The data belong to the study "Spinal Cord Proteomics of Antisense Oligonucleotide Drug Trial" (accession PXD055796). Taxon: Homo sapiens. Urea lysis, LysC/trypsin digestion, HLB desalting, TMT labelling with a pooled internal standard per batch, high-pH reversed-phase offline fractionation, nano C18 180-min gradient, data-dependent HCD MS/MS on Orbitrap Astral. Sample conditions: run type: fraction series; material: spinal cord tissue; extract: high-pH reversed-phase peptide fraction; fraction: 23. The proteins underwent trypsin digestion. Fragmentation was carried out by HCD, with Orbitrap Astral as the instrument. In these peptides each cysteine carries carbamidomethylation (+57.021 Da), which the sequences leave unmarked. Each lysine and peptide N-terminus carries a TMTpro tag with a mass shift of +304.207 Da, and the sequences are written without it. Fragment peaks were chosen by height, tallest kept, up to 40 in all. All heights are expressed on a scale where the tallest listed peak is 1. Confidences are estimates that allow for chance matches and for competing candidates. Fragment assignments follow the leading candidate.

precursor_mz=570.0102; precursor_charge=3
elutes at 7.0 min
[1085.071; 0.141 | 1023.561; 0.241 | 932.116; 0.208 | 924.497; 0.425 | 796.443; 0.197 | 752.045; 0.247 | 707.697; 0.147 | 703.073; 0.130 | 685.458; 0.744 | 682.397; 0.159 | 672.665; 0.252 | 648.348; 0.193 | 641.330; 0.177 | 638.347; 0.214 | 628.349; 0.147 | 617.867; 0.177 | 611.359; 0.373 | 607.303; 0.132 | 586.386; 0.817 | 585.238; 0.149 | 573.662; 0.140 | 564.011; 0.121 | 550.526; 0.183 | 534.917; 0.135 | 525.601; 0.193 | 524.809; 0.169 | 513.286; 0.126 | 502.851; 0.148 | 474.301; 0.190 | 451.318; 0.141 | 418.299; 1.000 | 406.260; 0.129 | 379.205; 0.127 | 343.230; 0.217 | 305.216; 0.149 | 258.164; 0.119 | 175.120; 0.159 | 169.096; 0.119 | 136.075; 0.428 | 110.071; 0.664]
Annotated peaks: {"175.12": "y(1)", "474.30": "y(4)", "611.36": "y(5)", "682.40": "y(6)", "796.44": "y(7)", "924.50": "y(8)", "1023.56": "y(9)", "418.30": "b(1)", "586.39": "b(3)", "685.46": "b(4)", "617.87": "b(9)++", "564.01": "p-H2O+++", "169.10": "int. PA", "110.07": "immonium H", "305.22": "tag ion"}
What it could be:
  LPAVVQNAHSLVR, confident, 99%
Mods: only the fixed ones
Residues whose order the peaks leave open: P2-A3, S10-V12